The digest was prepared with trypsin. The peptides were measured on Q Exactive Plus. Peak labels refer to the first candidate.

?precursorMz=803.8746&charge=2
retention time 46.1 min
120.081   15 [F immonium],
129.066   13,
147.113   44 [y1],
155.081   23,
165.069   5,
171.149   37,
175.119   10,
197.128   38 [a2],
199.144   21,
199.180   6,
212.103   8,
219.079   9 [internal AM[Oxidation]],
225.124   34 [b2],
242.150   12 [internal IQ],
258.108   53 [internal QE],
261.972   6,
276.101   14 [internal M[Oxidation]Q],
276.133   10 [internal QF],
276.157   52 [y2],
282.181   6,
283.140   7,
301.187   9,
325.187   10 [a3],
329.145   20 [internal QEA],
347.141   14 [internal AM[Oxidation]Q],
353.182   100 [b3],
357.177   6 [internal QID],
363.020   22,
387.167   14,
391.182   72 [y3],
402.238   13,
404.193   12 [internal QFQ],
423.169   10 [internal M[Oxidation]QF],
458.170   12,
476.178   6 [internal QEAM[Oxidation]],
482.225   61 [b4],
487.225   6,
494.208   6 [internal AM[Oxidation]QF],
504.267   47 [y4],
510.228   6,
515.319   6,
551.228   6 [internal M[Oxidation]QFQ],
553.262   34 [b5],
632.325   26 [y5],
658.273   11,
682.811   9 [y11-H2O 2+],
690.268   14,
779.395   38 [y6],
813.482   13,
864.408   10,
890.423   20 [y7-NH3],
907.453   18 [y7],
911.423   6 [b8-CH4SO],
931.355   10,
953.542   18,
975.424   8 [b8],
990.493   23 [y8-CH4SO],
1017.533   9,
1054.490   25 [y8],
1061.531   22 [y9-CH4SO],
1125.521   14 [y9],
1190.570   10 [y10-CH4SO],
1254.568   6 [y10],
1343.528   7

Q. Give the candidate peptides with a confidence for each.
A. [Gln->pyro-Glu]-QIQEAM[Oxidation]QFQIDEK (confidence 0.99)

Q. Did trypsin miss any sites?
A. No missed sites.

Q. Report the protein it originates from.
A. Plasminogen activator inhibitor 1 (SERPINE1, A0A8C0SB04), residues 127 to 139.

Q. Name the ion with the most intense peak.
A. It is b3 at m/z 353.182: the first 3 residues (QIQ), charge 1+.